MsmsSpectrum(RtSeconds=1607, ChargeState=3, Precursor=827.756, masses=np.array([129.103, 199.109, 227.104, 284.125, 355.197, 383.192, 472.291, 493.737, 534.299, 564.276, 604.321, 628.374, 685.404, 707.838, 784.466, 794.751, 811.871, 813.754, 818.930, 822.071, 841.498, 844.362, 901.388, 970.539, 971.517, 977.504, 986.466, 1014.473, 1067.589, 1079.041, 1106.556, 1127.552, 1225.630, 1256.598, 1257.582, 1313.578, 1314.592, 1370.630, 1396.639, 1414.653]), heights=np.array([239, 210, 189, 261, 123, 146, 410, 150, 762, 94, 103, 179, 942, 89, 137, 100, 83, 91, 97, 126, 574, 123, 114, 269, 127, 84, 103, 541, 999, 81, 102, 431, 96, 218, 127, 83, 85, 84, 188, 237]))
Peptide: TAGQSHFDGLIEGTPEGVGGVPISR - very strong
Theoretical neutral mass: 2480.2296 Da | Share of listed intensity explained: 81% | Bonds covered: 12 of 24 | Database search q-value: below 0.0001 | Protein match: Cobalamin B12-binding domain protein (DEACI_0850, A0A8S0W202) | Organism: Acididesulfobacillus acetoxydans
Peaks accounted for:
m/z 1067.589: y11
m/z 685.404: y7
m/z 534.299: y11²⁺
m/z 841.498: y9
m/z 1014.473: b10
m/z 1127.552: b11
m/z 472.291: y4
m/z 970.539: y10
m/z 284.125: PEG internal
m/z 1414.653: b14
m/z 1256.598: b12
m/z 199.109: TP internal
m/z 227.104: PE internal
m/z 1396.639: b14-H2O
m/z 628.374: y6
m/z 383.192: PEGV internal
m/z 784.466: y8
m/z 822.071: precursor-NH3³⁺
m/z 844.362: b8
m/z 901.388: b9
m/z 604.321: y13-H2O²⁺
m/z 564.276: b11²⁺
m/z 707.838: b14²⁺
m/z 811.871: b16-H2O²⁺

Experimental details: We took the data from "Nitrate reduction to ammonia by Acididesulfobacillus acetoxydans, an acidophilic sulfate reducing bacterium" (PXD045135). This one is from Acididesulfobacillus acetoxydans. Protein cleavage by trypsin. Acquisition details: instrument Orbitrap Exploris 480, fragmentation HCD.